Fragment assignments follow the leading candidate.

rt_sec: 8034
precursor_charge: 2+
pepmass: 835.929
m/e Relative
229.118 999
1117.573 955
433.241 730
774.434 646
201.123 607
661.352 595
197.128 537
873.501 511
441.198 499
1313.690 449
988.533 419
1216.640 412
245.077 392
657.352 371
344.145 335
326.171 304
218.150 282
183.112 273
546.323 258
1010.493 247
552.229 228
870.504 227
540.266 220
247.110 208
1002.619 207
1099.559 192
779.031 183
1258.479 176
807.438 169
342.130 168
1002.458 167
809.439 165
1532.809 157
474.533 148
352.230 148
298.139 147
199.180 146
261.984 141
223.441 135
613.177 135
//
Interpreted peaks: 229.118 b2, 1117.573 y10, 433.241 y4, 774.434 y7, 201.123 a2, 661.352 y6, 197.128 internal PV, 873.501 y8, 441.198 internal DEPV, 1313.690 y12, 988.533 y9, 1216.640 y11, 245.077 internal DE, 657.352 y12++, 344.145 internal VED, 326.171 internal EPV, 218.150 y2, 546.323 y5, 1010.493 b9, 540.266 internal PVEDV, 1099.559 y10-H2O, 342.130 internal DEP
Peptide call: LDEPVEDVIDLSQAK, 0.99
Mods: none
Elemental formula: C72H119N17O28
Share of listed intensity explained: 76%
Bonds covered: 11 of 14
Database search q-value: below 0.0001
Taxon: Chlorobaculum tepidum
Residues the ladder does not order: L1-D2, S12-Q13, A14-K15

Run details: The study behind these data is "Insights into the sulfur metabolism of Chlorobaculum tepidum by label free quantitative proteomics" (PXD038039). The origin of the sample is Chlorobaculum tepidum TLS. Sample details: material: whole cell lysate; time: 20 hours post incubation. The proteins were cleaved with trypsin. MS2 fragmentation method: HCD.